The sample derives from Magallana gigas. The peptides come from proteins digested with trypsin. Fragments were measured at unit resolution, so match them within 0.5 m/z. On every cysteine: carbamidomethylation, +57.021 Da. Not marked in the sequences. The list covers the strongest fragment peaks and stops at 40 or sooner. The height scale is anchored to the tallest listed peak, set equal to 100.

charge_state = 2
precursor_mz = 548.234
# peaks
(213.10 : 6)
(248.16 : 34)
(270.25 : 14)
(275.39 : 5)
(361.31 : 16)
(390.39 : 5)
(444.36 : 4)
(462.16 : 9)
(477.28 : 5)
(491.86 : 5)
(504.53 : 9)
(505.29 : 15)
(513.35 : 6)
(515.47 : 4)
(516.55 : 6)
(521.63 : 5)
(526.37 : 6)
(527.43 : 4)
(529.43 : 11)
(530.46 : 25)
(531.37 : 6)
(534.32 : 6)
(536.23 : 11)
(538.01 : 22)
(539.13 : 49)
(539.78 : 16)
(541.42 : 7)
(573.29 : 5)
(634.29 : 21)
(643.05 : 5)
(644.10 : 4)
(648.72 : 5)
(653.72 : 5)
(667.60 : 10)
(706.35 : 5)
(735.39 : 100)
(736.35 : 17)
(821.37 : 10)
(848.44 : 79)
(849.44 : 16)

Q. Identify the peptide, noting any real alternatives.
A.
1. SCITEDDQK (confident)

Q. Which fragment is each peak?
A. 735.39 (y6) | 848.44 (y7) | 539.13 (precursor-H2O 2+) | 248.16 (b2) | 634.29 (y5) | 736.35 (y6 13C) | 849.44 (y7 13C) | 361.31 (b3) | 505.29 (y4) | 821.37 (b7) | 462.16 (b4) | 573.29 (b5-H2O) | 390.39 (y3) | 706.35 (b6) | 444.36 (b4-H2O)

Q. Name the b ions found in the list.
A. b2, b3, b4, b6 and b7.

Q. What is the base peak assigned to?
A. It is y6 at m/z 735.39: the last 6 residues (TEDDQK), charge 1+.

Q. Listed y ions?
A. y3, y4, y5, y6 and y7.

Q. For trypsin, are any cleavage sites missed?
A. No site was missed.